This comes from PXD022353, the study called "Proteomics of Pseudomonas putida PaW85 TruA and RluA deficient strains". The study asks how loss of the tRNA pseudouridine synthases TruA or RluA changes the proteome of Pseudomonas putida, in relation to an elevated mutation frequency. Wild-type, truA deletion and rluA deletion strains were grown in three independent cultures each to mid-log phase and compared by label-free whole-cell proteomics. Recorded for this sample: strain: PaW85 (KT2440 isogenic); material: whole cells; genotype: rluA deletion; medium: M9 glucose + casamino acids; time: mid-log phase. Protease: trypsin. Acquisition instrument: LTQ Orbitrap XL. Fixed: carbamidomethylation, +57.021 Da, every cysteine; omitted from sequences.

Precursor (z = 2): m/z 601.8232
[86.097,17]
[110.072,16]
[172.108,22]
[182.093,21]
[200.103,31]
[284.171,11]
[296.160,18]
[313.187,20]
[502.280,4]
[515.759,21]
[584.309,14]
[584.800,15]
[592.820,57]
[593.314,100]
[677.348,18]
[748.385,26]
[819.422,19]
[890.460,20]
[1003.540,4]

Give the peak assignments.
- y2+, 284.171
- y5+, 677.348
- y6+, 748.385
- y7+, 819.422
- y8+, 890.460
- y9+, 1003.540
- y9++, 502.280
- b2+, 200.103
- b3+, 313.187
- b2-H2O+, 182.093
- b3-NH3+, 296.160
- a2+, 172.108
- prec-H2O++, 592.820
- prec-NH3++, 593.314
- imm(L/I), 86.097
- imm(H), 110.072

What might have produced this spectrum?
QALAAAHQQHK, 99%

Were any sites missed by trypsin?
Zero.

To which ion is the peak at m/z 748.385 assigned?
m/z 748.385 represents y6+, namely the last 6 residues (AHQQHK), charge 1+.

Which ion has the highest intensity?
m/z 593.314 is assigned as prec-NH3++, that is, the whole peptide after loss of ammonia.